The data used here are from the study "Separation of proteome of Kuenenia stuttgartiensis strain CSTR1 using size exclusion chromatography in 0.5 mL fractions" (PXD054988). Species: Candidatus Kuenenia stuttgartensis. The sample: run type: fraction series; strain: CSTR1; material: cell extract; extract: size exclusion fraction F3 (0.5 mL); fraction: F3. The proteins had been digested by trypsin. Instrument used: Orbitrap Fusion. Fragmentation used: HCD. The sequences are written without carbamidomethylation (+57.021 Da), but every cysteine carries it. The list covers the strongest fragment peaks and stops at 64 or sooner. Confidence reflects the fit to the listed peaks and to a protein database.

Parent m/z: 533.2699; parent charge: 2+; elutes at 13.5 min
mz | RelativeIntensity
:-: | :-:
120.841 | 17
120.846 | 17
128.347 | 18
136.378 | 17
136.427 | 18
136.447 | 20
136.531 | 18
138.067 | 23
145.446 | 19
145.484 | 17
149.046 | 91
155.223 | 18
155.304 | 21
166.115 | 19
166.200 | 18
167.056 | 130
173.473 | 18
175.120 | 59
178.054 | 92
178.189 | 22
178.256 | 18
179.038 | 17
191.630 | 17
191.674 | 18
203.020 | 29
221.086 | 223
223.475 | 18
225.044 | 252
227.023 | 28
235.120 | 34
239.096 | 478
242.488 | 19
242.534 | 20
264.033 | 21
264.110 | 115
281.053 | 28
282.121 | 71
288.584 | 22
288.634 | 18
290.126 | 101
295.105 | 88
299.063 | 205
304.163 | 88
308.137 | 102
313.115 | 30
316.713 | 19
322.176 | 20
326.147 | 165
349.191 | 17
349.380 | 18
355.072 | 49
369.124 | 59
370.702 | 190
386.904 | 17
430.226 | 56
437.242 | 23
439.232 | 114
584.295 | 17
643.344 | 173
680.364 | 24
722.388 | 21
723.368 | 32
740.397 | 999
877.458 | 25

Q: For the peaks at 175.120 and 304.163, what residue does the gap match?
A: Gap: 129.043 | Match: glutamate (E) | Residue mass: 129.043

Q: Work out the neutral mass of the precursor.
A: The calculation (m/z − 1.00728) × 2 returns 1064.525 Da.

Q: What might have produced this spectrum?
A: STHPPIEER
Match probability: 99%

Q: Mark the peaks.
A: y1 = 175.120, int HP = 235.120, y2 = 304.163, b3-H2O = 308.137, y5^2+ = 322.176, b3 = 326.147, y6^2+ = 370.702, y7-H2O^2+ = 430.226, int PPIE = 437.242, y7^2+ = 439.232, y5 = 643.344, y6-H2O = 722.388, y6-NH3 = 723.368, y6 = 740.397, y7 = 877.458

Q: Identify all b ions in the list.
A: b3.

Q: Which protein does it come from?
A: Protease HtpX homolog (htpX, Q1Q120, Kuenenia stuttgartiensis), residues 266 to 274.